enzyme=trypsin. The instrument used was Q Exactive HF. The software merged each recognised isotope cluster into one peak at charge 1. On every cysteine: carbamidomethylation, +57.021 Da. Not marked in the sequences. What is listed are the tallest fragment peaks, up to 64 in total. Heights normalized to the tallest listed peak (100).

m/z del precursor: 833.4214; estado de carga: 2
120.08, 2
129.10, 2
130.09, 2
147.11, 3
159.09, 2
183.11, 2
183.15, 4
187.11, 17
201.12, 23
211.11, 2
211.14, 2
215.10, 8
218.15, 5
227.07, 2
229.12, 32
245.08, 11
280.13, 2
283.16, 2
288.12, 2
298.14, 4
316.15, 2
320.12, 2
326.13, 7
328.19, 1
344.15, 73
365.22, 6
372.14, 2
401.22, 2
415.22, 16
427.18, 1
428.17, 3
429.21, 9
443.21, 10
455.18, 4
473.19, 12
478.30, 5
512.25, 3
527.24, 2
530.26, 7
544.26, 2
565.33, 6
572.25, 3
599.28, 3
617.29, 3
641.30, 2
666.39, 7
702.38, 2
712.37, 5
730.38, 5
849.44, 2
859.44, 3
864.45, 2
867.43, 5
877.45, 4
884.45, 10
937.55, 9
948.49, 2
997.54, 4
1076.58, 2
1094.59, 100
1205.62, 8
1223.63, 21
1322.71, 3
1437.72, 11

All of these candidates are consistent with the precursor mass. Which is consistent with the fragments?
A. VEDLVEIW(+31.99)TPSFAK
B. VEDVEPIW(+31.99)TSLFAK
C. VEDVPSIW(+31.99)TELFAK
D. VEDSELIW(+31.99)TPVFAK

Option B.

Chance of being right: 90%
Peak labels:
m/z 120.08: Imm-F
m/z 129.10: y(1)-H2O+
m/z 130.09: y(1)-NH3+
m/z 147.11: y(1)+
m/z 159.09: Imm-W
m/z 183.15: internal-PI-CO
m/z 187.11: internal-DV-CO
m/z 201.12: a(2)+
m/z 211.11: b(2)-H2O+
m/z 211.14: internal-PI
m/z 215.10: internal-DV
m/z 218.15: y(2)+
m/z 227.07: internal-ED-H2O
m/z 229.12: b(2)+
m/z 245.08: internal-ED
m/z 316.15: a(3)+
m/z 320.12: internal-W(+31.99)T
m/z 326.13: b(3)-H2O+
m/z 344.15: b(3)+
m/z 365.22: y(3)+
m/z 415.22: a(4)+
m/z 429.21: internal-PIW(+31.99)
m/z 443.21: b(4)+
m/z 473.19: internal-EDVE
m/z 478.30: y(4)+
m/z 530.26: internal-PIW(+31.99)T
m/z 544.26: a(5)+
m/z 565.33: y(5)+
m/z 572.25: b(5)+
m/z 617.29: internal-PIW(+31.99)TS
m/z 666.39: y(6)+
m/z 730.38: internal-PIW(+31.99)TSL
m/z 867.43: y(7)-NH3+
m/z 884.45: y(7)+
m/z 997.54: y(8)+
m/z 1076.58: y(9)-H2O+
m/z 1094.59: y(9)+
m/z 1205.62: y(10)-H2O+
m/z 1223.63: y(10)+
m/z 1322.71: y(11)+
m/z 1437.72: y(12)+